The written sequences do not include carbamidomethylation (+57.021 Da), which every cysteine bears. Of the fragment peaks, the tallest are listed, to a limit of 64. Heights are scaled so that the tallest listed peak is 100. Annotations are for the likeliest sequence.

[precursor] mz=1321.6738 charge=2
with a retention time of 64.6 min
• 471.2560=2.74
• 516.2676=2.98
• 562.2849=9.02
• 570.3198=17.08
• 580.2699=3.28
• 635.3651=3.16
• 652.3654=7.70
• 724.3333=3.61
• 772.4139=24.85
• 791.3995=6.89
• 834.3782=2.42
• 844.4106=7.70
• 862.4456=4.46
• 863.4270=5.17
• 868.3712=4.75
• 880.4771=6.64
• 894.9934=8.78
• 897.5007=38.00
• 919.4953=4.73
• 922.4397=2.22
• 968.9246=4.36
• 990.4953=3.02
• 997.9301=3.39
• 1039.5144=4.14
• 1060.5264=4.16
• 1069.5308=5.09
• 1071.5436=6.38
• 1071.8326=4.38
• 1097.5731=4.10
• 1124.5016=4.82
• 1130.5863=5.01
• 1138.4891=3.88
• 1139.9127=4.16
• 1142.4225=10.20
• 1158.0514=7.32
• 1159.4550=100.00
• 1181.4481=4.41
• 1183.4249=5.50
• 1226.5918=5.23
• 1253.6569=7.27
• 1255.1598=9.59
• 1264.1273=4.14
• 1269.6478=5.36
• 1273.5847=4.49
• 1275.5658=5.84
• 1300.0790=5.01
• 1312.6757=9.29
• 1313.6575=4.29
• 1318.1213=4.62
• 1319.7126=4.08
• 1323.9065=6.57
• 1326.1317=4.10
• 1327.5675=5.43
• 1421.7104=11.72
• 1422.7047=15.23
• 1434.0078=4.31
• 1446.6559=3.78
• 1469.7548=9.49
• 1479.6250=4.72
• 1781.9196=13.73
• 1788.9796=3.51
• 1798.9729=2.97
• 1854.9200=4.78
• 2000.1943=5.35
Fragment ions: 562.28 -> y5, 772.41 -> y7, 791.40 -> b8, 862.45 -> b9, 1060.53 -> b11, 1469.75 -> b15, 1226.59 -> y11-H2O, 844.41 -> b9-H2O, 1312.68 -> prec-H2O 2+
Peptide candidates:
  EVLSAGFSAPTPIQAQSWPIAMQGR, probability 0.90
Modifications: none | Calculated mass: 2641.3323 Da | Error: +0.3 ppm | Explained intensity: 16% | Order taken from the database: E1-S8, P10-T11, P12-A15, Q16-W18, P19-I20, A21-R25

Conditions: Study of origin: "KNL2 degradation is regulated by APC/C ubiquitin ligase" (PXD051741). Species: Arabidopsis thaliana. Experimental condition: extract: IgG bead affinity purification, in-gel tryptic digest. Protease used: trypsin. Acquired on maXis.